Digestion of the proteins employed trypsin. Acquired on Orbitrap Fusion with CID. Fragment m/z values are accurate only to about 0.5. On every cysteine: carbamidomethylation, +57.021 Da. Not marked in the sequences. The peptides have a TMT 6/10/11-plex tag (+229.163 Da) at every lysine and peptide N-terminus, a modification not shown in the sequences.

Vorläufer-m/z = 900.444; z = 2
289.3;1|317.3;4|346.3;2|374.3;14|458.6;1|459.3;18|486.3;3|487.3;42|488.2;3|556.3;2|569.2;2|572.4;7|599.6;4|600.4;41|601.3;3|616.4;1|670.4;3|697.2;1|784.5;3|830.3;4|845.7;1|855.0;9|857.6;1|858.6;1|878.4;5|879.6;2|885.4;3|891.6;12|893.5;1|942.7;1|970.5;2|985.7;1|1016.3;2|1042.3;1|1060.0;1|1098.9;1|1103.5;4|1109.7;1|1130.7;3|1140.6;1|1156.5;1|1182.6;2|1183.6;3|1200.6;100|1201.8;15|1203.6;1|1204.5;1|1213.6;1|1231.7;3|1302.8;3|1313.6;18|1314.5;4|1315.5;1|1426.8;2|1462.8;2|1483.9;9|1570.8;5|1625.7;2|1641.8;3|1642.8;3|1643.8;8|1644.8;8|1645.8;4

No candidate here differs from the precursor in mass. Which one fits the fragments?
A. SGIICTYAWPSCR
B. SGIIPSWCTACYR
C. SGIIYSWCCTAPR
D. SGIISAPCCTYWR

Candidate B. Matched b and y ions per candidate: 9 for A, 21 for B, 9 for C and 10 for D.

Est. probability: 0.99
What each peak is: a(1) at 289.3; b(1) at 317.3; a(2) at 346.3; b(2) at 374.3; a(3) at 459.3; b(3) at 487.3; b(3) 13C at 488.2; a(4) at 572.4; b(4) at 600.4; b(4) 13C at 601.3; y(5) at 670.4; b(6) at 784.5; y(6) at 830.3; p-H2O++ at 891.6; b(7) at 970.5; y(7) at 1016.3; y(8) at 1103.5; b(8) at 1130.7; y(9)-H2O at 1182.6; y(9)-NH3 at 1183.6; y(9) at 1200.6; b(9)-H2O at 1213.6; b(9) at 1231.7; b(10) at 1302.8; y(10) at 1313.6; y(10) 13C at 1314.5; y(12) at 1483.9